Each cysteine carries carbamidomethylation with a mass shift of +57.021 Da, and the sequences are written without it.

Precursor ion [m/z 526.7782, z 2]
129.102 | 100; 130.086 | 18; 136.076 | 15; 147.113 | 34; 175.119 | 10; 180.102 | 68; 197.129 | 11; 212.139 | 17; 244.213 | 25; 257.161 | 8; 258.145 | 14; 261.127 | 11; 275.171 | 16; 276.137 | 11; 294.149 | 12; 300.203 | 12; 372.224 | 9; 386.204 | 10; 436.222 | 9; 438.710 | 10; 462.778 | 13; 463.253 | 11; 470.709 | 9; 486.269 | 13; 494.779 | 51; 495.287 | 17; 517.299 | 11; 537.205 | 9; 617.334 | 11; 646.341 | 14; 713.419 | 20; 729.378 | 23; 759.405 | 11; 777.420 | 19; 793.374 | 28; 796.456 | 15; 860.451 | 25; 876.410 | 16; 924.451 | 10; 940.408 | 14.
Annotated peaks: 147.113: y1, 294.149: y2, 436.222: y4, 777.420: y7, 924.451: y8, 276.137: b2, 617.334: b5, 759.405: b7, 129.102: y1-H2O, 130.086: y1-NH3, 372.224: y4-CH4SO, 713.419: y7-CH4SO, 860.451: y8-CH4SO, 212.139: b2-CH4SO, 494.779: parent-CH4SO^2+
Possible identities:
  KM(+15.99)LLDAAM(+15.99)K (very strong, 99%)
Formula: C44H81N11O14S2
Calculated mass: 1051.5406 Da
Protein match: Filopodin, putative (EHI_080740, C4M9P2)
Residues: 1029-1037
Species: Entamoeba histolytica
Precursor neutral mass: 1051.542 Da
Order not fixed by the main ion series: L3-D5
Apparently also in the isolation window: LM(+15.99)M(+15.99)ELEQK (2+, m/z 527.25): 261.127: b2, 275.171: y2, 517.299: y4, 537.205: b4, 646.341: y5, 793.374: y6, 940.408: y7

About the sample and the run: Organism(s): Entamoeba histolytica HM-1:IMSS. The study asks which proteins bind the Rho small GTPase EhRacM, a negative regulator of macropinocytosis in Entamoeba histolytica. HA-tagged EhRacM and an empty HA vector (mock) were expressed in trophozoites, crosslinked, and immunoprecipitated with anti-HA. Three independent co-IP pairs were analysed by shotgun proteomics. DSP crosslinking, anti-HA agarose immunoprecipitation, HA-peptide elution; SP3 cleanup, reduction/alkylation, on-bead trypsin digestion; nanoLC C18 reverse-phase, Orbitrap Fusion Lumos DDA with HCD; Mascot/Scaffold search. Sample details: strain: HM-1:IMSS; material: trophozoites; genotype: empty vector (pEhEx-HA mock); treatment: DSP crosslinking; medium: BIS medium; extract: anti-HA co-immunoprecipitation eluate. The digesting enzyme was trypsin. Instrument = Orbitrap Fusion Lumos.